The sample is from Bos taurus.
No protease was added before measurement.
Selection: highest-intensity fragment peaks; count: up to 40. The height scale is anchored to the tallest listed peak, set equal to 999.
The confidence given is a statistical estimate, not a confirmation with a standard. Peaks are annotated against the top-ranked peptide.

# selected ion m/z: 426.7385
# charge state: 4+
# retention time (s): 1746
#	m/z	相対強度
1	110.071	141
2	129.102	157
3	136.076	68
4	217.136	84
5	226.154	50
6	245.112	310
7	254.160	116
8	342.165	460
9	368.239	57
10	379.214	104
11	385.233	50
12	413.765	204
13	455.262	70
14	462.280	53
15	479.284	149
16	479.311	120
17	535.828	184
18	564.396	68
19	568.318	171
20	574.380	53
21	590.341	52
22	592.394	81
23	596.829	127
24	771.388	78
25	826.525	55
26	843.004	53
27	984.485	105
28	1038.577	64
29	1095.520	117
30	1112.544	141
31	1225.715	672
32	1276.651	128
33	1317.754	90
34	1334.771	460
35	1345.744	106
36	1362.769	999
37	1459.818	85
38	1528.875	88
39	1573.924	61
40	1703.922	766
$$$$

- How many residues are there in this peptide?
  Its length is 14 residues.

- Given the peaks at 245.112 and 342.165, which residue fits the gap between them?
  Gap 97.053: proline (P), residue mass 97.053.

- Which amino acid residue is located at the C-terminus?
  Glutamate, symbol E.

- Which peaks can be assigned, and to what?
  y2 245.112, y3 342.165, y8 984.485, y9 1112.544, b2 254.160, b4 479.311, b5 592.394, b10 1225.715, b11 1362.769, b12 1459.818, y9-NH3 1095.520, b4-NH3 462.280, b5-H2O 574.380, b11-NH3 1345.744, a5 564.396, a11 1334.771, parent 1703.922, internal PK 226.154, imm(H) 110.071, imm(Y) 136.076

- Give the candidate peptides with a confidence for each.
  RPPKIQVYSRHPPE, 0.95

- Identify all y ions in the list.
  y2, y3, y8 and y9.

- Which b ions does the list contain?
  b2, b4, b5, b10, b11 and b12.

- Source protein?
  Beta-2-microglobulin (B2M, P01888), residues 23 to 36 (not unique: other genes encoding it, 2).